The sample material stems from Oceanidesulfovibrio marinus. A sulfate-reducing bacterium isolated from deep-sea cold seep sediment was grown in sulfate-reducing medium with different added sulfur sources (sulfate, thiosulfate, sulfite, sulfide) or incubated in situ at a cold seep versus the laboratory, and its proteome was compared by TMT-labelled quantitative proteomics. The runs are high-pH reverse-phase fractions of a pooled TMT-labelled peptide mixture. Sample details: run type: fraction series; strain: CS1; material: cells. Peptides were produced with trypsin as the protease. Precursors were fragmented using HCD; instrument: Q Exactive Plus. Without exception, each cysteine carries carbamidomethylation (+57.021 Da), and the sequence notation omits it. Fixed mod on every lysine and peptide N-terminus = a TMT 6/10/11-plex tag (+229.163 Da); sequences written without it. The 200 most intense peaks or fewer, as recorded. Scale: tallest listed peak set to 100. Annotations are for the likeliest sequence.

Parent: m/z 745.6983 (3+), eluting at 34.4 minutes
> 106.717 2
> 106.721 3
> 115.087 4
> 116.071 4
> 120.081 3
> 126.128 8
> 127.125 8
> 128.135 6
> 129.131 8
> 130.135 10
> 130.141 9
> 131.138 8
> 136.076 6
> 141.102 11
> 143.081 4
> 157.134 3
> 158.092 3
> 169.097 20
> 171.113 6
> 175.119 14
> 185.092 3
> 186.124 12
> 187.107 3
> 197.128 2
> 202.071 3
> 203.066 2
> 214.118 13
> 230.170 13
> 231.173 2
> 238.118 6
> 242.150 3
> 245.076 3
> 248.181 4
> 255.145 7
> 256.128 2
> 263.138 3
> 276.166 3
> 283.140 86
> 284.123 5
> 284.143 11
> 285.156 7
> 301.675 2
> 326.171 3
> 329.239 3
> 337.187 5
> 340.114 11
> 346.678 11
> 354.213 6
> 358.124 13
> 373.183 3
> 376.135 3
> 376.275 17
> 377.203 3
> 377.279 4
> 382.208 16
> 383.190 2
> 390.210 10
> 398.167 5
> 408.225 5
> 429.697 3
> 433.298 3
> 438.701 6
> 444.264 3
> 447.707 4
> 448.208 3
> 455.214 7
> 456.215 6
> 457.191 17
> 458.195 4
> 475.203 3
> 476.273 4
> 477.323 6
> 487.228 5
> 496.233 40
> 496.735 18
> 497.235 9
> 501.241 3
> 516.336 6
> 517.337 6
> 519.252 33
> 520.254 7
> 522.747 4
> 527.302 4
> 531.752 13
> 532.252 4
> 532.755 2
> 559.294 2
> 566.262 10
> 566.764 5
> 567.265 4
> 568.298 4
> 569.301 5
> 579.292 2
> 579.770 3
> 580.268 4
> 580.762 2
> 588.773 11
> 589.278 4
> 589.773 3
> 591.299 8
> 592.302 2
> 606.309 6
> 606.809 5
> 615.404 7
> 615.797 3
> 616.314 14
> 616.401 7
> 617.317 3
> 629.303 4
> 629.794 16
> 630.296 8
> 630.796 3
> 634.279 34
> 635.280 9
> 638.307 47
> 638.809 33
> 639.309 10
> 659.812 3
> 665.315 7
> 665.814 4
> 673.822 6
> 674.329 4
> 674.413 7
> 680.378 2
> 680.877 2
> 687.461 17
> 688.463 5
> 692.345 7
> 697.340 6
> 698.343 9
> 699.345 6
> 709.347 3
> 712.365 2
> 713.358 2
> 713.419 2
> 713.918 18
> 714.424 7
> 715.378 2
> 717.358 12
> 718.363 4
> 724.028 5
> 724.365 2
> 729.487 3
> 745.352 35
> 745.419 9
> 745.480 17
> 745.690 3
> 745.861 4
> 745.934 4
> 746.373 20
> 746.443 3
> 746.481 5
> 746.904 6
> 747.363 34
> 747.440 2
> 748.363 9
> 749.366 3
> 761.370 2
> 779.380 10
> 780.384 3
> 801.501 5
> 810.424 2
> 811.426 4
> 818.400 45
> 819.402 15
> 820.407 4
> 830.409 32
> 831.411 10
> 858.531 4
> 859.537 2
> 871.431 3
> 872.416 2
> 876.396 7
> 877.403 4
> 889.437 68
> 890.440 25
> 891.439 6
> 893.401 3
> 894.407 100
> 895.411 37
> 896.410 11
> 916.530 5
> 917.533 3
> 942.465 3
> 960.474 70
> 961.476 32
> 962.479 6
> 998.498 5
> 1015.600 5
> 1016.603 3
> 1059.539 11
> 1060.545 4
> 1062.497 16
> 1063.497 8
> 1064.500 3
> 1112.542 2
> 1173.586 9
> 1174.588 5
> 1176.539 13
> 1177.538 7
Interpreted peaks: 175.119: y1, 276.166: y2, 390.210: y3, 519.252: y4, 634.279: y5, 747.363: y6, 818.400: y7, 889.437: y8, 960.474: y9, 1059.539: y10, 1173.586: y11, 377.203: b1, 476.273: b2, 591.299: b3, 692.345: b4, 779.380: b5, 894.407: b6, 1062.497: b8, 1176.539: b9, 158.092: y1-17, 373.183: y3-17, 501.241: y4-18, 871.431: y8-18, 872.416: y8-17, 942.465: y9-18, 527.302: b3-64, 715.378: b5-64, 761.370: b5-18, 830.409: b6-64, 876.396: b6-18, 998.498: b8-64, 1112.542: b9-64, 724.365: p-64^3, 115.087: internal AA-28, 141.102: internal PA-28, 143.081: internal AA, 169.097: internal PA, 171.113: internal VA, 186.124: internal NV-28, 203.066: internal SD, 214.118: internal NV, 242.150: internal VAA, 245.076: internal DE, 283.140: internal PAN, 284.123: internal DPA, 285.156: internal ANV, 382.208: internal PANV, 398.167: internal DPAN, 230.170: whole tag, 126.128: reporter ion, 127.125: reporter ion, 128.135: reporter ion, 129.131: reporter ion, 130.135: reporter ion, 130.141: reporter ion, 131.138: reporter ion, 231.173: whole tag iso1, 284.143: internal PAN iso1, 520.254: y4 iso1, 592.302: b3 iso1, 635.280: y5 iso1, 748.363: y6 iso1, 749.366: y6 iso2, 780.384: b5 iso1, 819.402: y7 iso1, 820.407: y7 iso2, 831.411: b6-64 iso1, 877.403: b6-18 iso1, 890.440: y8 iso1, 891.439: y8 iso2, 895.411: b6 iso1, 896.410: b6 iso2, 961.476: y9 iso1, 962.479: y9 iso2, 1060.545: y10 iso1, 1063.497: b8 iso1, 1064.500: b8 iso2, 1174.588: y11 iso1, 1177.538: b9 iso1
Call: M[+15.9949]VDTSDPANVAAAIDENTR, 99%
PTMs: oxidation on M1
Formula: C88[13C]4H152N25[15N]O36S
Calculated monoisotopic mass: 2234.0688 Da
Intensity explained: 57%
Backbone bonds with an ion: 17 of 18
Observed mass: 2234.073 Da